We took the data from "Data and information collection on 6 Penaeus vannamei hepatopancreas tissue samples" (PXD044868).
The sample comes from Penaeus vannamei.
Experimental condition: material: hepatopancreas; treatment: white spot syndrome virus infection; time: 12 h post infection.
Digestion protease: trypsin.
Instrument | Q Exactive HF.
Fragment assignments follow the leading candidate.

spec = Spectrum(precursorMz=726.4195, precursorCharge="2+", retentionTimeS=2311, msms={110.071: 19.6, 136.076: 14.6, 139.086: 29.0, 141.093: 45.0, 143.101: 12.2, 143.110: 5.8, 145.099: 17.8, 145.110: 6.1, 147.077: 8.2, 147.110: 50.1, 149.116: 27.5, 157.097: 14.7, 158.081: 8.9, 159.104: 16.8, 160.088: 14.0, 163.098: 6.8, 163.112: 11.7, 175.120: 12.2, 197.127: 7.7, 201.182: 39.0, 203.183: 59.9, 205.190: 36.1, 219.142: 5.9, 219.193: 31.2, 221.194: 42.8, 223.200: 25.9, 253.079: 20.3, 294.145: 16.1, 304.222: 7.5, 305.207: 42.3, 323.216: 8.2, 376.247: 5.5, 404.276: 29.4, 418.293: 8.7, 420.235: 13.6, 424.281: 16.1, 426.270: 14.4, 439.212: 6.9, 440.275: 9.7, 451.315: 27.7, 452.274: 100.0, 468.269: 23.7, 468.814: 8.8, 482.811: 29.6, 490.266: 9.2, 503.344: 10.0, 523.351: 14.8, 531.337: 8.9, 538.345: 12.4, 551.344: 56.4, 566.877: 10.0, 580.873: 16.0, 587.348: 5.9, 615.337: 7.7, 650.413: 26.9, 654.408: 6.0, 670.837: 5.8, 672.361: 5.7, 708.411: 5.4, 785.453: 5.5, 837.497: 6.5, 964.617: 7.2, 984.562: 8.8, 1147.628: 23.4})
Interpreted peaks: 451.315 = y1 +K[iTRAQ8plex] | 538.345 = y2 +S | 837.497 = y5 +GLE | 984.562 = y6 +F | 468.269 = b1 +[iTRAQ8plex]-Y | 615.337 = b2 +F | 672.361 = b3 +G | 785.453 = b4 +L | 440.275 = a1 | 587.348 = a2 | 136.076 = imm(Y)
Ranked matches:
* [iTRAQ8plex]-YFGLESK[iTRAQ8plex] - 70%
Neutral mass: 1450.824 Da